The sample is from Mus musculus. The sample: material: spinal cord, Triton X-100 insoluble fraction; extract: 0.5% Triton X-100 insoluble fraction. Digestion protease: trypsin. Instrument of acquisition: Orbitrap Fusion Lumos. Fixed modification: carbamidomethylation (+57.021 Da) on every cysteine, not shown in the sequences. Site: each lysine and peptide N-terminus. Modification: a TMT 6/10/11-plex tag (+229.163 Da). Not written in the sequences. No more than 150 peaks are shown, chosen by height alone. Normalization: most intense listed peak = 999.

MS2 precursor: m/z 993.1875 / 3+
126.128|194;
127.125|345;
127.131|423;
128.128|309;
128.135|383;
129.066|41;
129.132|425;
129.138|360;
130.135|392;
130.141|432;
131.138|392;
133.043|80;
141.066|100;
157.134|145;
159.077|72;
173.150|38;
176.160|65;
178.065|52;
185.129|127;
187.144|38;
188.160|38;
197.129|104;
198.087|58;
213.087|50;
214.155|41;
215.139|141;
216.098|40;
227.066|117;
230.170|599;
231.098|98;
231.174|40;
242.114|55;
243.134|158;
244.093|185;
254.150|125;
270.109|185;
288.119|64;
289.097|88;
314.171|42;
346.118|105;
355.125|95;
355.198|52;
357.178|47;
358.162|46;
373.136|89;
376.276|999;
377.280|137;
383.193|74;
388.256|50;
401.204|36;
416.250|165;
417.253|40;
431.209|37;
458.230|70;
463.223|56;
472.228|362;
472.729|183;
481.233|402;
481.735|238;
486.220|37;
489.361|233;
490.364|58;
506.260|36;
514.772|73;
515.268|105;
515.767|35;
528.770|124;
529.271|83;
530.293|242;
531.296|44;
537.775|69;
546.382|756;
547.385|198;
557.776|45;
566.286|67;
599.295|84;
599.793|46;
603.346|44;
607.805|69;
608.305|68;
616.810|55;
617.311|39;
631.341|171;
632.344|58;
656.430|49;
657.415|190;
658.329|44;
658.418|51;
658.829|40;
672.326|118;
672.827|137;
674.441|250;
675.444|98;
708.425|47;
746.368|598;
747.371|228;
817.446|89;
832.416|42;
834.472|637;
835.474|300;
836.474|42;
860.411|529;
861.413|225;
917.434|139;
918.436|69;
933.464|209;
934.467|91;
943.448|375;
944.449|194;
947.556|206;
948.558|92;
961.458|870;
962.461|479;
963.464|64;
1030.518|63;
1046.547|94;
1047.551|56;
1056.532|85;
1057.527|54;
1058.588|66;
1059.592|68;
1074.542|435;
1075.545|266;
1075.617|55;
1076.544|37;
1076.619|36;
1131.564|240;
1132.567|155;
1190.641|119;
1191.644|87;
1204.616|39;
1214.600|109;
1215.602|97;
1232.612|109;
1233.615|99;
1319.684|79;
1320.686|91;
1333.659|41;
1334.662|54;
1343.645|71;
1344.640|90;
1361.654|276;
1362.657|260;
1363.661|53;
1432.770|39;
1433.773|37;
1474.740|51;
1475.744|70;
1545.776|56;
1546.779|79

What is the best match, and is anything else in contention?
1) WNTDNTLGTEIAIEDQICQGLK, 99%

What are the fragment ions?
tag reporter: 126.13
tag reporter: 127.13
tag reporter: 127.13
tag reporter: 128.13
tag reporter: 128.14
tag reporter: 129.13
tag reporter: 129.14
tag reporter: 130.14
tag reporter: 130.14
tag reporter: 131.14
imm C(cam): 133.04
internal GT-H2O: 141.07
internal IA-CO: 157.13
internal GT: 159.08
internal IA: 185.13
internal TL-CO: 187.14
internal TL-H2O: 197.13
internal NT-H2O: 198.09
internal TE-H2O: 213.09
internal TL: 215.14
internal NT: 216.10
whole tag: 230.17
internal TE: 231.10
whole tag isotope: 231.17
internal EI: 243.13
internal DQ: 244.09
internal GTE-H2O: 270.11
internal GTE: 288.12
internal CQ: 289.10
internal EIA: 314.17
internal CQG: 346.12
internal EDQ-H2O: 355.13
internal DQI: 357.18
internal IED: 358.16
internal EDQ: 373.14
y1: 376.28
y1 isotope: 377.28
a1: 388.26
internal LGTE: 401.20
b1: 416.25
b1 isotope: 417.25
internal IEDQ: 486.22
y2: 489.36
y2 isotope: 490.36
b2: 530.29
b2 isotope: 531.30
y3: 546.38
y3 isotope: 547.39
a3: 603.35
b3: 631.34
b3 isotope: 632.34
y4-H2O: 656.43
y4-NH3: 657.42
y4-NH3 isotope: 658.42
y4: 674.44
y4 isotope: 675.44
b4: 746.37
b4 isotope: 747.37
y5-NH3: 817.45
a5: 832.42
y5: 834.47
y5 isotope: 835.47
y5 2nd isotope: 836.47
b5: 860.41
b5 isotope: 861.41
a6: 933.46
a6 isotope: 934.47
b6-H2O: 943.45
b6-H2O isotope: 944.45
y6: 947.56
y6 isotope: 948.56
b6: 961.46
b6 isotope: 962.46
b6 2nd isotope: 963.46
a7: 1046.55
a7 isotope: 1047.55
b7-H2O: 1056.53
b7-H2O isotope: 1057.53
y7-NH3: 1058.59
y7-NH3 isotope: 1059.59
b7: 1074.54
b7 isotope: 1075.55
y7: 1075.62
b7 2nd isotope: 1076.54
y7 isotope: 1076.62
b8: 1131.56
b8 isotope: 1132.57
y8: 1190.64
y8 isotope: 1191.64
a9: 1204.62
b9-H2O: 1214.60
b9-H2O isotope: 1215.60
b9: 1232.61
b9 isotope: 1233.62
y9: 1319.68
y9 isotope: 1320.69
a10: 1333.66
a10 isotope: 1334.66
b10-H2O: 1343.65
b10-NH3: 1344.64
b10: 1361.65
b10 isotope: 1362.66
b10 2nd isotope: 1363.66
y10: 1432.77
y10 isotope: 1433.77
b11: 1474.74
b11 isotope: 1475.74
b12: 1545.78
b12 isotope: 1546.78